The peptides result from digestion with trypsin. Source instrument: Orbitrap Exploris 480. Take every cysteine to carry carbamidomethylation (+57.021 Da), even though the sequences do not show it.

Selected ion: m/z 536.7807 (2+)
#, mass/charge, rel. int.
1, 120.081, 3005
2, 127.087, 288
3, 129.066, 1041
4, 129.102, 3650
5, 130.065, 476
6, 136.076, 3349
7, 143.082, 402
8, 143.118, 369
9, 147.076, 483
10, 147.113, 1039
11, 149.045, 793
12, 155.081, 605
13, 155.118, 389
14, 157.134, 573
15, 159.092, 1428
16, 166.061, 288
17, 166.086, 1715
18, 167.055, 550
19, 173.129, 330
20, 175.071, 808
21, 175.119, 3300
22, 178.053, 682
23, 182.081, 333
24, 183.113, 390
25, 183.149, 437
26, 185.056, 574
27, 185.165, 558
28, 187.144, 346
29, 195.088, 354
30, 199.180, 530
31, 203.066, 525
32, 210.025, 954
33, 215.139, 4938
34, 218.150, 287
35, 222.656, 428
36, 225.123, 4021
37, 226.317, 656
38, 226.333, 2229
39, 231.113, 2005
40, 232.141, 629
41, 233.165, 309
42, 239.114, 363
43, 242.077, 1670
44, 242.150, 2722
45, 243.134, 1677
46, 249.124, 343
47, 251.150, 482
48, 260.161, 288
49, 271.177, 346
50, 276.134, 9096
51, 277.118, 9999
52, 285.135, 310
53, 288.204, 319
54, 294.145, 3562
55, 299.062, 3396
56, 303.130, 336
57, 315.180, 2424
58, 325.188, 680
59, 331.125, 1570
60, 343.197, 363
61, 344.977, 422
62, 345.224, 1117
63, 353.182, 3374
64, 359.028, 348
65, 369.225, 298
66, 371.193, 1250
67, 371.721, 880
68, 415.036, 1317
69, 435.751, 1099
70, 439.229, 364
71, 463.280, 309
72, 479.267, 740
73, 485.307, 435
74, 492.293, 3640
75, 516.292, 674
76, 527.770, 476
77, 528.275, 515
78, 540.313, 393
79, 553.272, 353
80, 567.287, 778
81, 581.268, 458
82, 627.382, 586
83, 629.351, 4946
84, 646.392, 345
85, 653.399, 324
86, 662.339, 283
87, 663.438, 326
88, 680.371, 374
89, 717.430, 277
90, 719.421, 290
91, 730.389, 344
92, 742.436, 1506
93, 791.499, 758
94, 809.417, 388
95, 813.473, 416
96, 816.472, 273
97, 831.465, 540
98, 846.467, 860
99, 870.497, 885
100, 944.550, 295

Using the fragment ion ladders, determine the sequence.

Precursor (2+) at m/z 536.7807: neutral mass 1071.547 Da.

y ions, from the C-terminus, starting at water plus a proton (19.018):
y1 175.119: +156.101 = R
y2 232.141: +57.022 = G
y3 345.224: +113.083 = L/I
y4 492.293: +147.069 = F
y5 629.351: +137.058 = H
y6 742.436: +113.085 = L/I
y7 813.473: +71.037 = A
y8 870.497: +57.024 = G
Remainder from the last y ion to MH+: 202.06 = possibly D + S

b ions: N-terminus first, starting mass one proton (1.007):
b2 203.066: +202.059 = possibly A + M, or D + S
b ion 331.125: +128.059 = possibly Q, or A + G
b ion 581.268: +250.143 = possibly H + L/I

That gives [gap 202.059]GALHFLGR; these steps do not settle the rest. Each L may be isoleucine.

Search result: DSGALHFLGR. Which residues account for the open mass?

DS weighs 202.059, for the gap of 202.059.
Peptide mass: 1071.546 Da (calculated).

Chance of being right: 0.99
Annotation: 120.08 (immonium F) | 175.07 (a2) | 175.12 (y1) | 185.06 (b2-18) | 203.07 (b2) | 232.14 (y2) | 242.08 (b3-18) | 242.15 (int(GAL)) | 303.13 (a4) | 315.18 (y5(2+)) | 331.13 (b4) | 345.22 (y3) | 371.72 (y6(2+)) | 435.75 (y8(2+)) | 479.27 (y9(2+)) | 492.29 (y4) | 527.77 (prec-18(2+)) | 528.28 (prec-18(2+)+i) | 553.27 (a6) | 581.27 (b6) | 629.35 (y5) | 742.44 (y6) | 813.47 (y7) | 870.50 (y8)
Likely interfering peptide: THIDTVINALKTER, 3+, precursor 537.63. Ions: 239.11 (b2) | 646.39 (y5) | 717.43 (y6) | 831.47 (y7) | 944.55 (y8)